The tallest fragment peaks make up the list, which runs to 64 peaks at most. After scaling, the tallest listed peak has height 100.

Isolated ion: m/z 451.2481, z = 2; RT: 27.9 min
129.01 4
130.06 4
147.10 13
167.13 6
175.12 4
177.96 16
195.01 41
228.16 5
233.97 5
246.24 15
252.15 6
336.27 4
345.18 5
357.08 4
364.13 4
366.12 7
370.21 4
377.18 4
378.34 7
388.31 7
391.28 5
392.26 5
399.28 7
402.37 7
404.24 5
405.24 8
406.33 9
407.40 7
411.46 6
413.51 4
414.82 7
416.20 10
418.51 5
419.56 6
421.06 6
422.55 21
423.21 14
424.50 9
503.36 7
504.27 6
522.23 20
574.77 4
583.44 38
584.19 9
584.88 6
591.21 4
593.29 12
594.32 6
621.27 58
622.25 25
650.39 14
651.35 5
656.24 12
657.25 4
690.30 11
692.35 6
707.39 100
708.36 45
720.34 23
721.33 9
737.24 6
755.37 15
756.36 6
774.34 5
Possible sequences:
  GHGFTGVVK - high
Mass error: -0.1 ppm
Intensity explained: 42%
Backbone bonds with an ion: 6 of 8
Measured neutral mass: 900.482 Da
Residues the ladder does not order: T5-V7
Peak annotations: [(147.10, "y1"), (167.13, "a2"), (195.01, "b2"), (228.16, "y2-H2O"), (246.24, "y2"), (399.28, "b4"), (423.21, "y8++"), (503.36, "y5"), (650.39, "y6"), (651.35, "y6 M+1"), (656.24, "b7"), (657.25, "b7 M+1"), (690.30, "y7-NH3"), (707.39, "y7"), (708.36, "y7 M+1"), (755.37, "b8"), (756.36, "b8 M+1")]

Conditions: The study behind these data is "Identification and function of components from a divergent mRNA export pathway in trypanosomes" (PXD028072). Organism of origin: Trypanosoma cruzi Dm28c. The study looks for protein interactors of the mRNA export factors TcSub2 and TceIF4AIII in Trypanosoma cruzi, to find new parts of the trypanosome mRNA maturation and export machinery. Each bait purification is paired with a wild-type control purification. Sample details: strain: Dm28c; treatment: pull-down bait TcSub2. Proteins were proteolysed with trypsin. Acquisition instrument: LTQ Orbitrap XL ETD. MS2 resolution: low (0.5 m/z tolerance).